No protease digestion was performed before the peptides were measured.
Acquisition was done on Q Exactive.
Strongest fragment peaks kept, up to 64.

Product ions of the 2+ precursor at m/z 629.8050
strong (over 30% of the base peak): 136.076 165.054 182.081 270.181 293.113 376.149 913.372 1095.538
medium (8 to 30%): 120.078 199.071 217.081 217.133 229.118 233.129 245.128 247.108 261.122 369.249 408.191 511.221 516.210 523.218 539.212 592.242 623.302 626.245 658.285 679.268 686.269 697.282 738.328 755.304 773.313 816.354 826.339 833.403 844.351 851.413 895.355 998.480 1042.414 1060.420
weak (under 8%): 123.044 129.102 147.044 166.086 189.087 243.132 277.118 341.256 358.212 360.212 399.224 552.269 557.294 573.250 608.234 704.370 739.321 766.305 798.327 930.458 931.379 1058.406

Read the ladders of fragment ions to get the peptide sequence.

Converting the precursor at m/z 629.8050 (2+) to neutral mass gives 1257.595 Da.

y series, read from the C-terminus, starting from water plus a proton (19.018):
y1 166.086: +147.068 = F
y(n) 552.269: +386.183 = a stretch that the mass alone does not identify
y(n) 623.302: +71.033 = A
y(n) 738.328: +115.026 = D
y(n) 851.413: +113.085 = L/I
y(n) 998.480: +147.067 = F
y(n) 1095.538: +97.058 = P
Interval from the last y ion to the full peptide (MH+): 163.06 = Y

b series read N-terminus first; origin at a proton (1.007):
b2 261.122: +260.115 = a gap that could be L/I + M(+15.99), or P + Y
b3 408.191: +147.069 = F

Combined: YPFLDA[386.183 Da]F. These steps give only the mass of each gap. Leu and Ile weigh the same, so both are written L.

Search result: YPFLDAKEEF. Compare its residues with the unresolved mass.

The gap of 386.183 is KEE, calculated 386.180.
Peptide mass: 1257.592 Da (calculated).

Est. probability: 0.99
Fragment annotation: 166.09 = y1, 552.27 = y4, 623.30 = y5, 738.33 = y6, 851.41 = y7, 998.48 = y8, 1095.54 = y9, 261.12 = b2, 408.19 = b3, 277.12 = y2-H2O, 833.40 = y7-H2O, 233.13 = a2, 358.21 = PFL internal, 136.08 = imm. Y